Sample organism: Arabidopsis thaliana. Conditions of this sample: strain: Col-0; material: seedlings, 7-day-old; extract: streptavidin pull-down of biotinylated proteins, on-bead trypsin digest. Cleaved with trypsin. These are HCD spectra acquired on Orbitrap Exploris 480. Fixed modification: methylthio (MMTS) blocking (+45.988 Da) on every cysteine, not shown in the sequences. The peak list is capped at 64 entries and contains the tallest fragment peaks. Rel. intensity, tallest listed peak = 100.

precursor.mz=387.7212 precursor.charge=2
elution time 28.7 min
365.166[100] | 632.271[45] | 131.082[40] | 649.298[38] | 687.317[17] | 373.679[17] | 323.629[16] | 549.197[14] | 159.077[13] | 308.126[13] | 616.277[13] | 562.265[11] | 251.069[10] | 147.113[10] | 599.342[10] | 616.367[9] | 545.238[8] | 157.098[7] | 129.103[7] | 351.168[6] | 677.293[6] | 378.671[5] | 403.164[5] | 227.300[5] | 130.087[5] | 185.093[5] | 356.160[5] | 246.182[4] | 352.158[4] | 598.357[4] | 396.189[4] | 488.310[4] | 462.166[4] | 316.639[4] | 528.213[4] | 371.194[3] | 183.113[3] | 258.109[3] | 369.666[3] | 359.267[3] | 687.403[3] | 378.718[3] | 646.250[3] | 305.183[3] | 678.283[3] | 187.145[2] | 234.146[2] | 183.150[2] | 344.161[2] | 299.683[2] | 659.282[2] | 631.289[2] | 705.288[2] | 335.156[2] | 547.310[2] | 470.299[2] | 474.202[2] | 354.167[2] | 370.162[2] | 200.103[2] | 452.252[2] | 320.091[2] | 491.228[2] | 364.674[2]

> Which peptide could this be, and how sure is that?
#1 SAQELVK (99%)

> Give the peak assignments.
129.10 = y1-H2O, 130.09 = y1-NH3, 131.08 = a2, 147.11 = y1, 159.08 = b2, 246.18 = y2, 299.68 = y5-H2O 2+, 359.27 = y3, 371.19 = internal-QEL, 378.72 = prec-H2O 2+, 470.30 = y4-H2O, 488.31 = y4, 598.36 = y5-H2O, 599.34 = y5-NH3, 616.37 = y5, 687.40 = y6

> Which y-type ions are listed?
y1, y2, y3, y4, y5 and y6.

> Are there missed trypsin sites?
No.